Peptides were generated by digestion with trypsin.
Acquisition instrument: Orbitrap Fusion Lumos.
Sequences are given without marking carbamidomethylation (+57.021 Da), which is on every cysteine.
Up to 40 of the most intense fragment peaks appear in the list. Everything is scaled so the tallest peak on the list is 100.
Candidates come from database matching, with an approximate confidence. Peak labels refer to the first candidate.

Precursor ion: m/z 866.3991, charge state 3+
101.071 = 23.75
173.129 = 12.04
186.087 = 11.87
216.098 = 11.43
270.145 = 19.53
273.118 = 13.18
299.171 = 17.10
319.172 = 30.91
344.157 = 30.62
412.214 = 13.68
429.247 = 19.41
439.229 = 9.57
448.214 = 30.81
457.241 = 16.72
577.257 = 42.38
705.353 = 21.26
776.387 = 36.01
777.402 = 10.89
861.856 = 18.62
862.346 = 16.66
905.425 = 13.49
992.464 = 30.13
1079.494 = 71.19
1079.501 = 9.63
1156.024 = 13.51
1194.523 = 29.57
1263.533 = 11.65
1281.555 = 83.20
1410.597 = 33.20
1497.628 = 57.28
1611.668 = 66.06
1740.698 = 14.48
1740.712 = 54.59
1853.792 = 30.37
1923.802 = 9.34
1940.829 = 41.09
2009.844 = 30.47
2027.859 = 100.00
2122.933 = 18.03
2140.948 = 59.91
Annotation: {"y3 +GSR": 319.172, "y4 +E": 448.214, "y5 +E": 577.257, "y6 +K": 705.353, "y7 +A": 776.387, "y8 +E": 905.425, "y9 +S": 992.464, "y10 +S": 1079.494, "y11 +D": 1194.523, "y12 +S": 1281.555, "y13 +E": 1410.597, "y14 +S": 1497.628, "y15 +N": 1611.668, "y16 +E": 1740.712, "y17 +I": 1853.792, "y18 +S": 1940.829, "y19 +S": 2027.859, "y20 +L": 2140.948, "y22^2+ +GL": 1156.024, "b4": 344.157, "b5 +L": 457.241, "y4-17^2+": 216.098, "y12-18": 1263.533, "y16-18^2+": 861.856, "y16-17^2+": 862.346, "y18-17": 1923.802, "y19-18": 2009.844, "y20-18": 2122.933, "b5-18": 439.229, "a5": 429.247, "internal-QG": 186.087, "internal-SQG": 273.118, "internal-QGL": 299.171, "immonium Q": 101.071}
Call: ASQGLLSSIENSESDSSEAKEEGSR - 99%
Elemental formula: C102H169N31O48; Theoretical neutral mass: 2596.1736 Da; Matched intensity: 93%; Bond coverage: 20 of 24; Observed mass: 2596.175 Da; Order not fixed by the main ion series: A1-Q3, G23-R25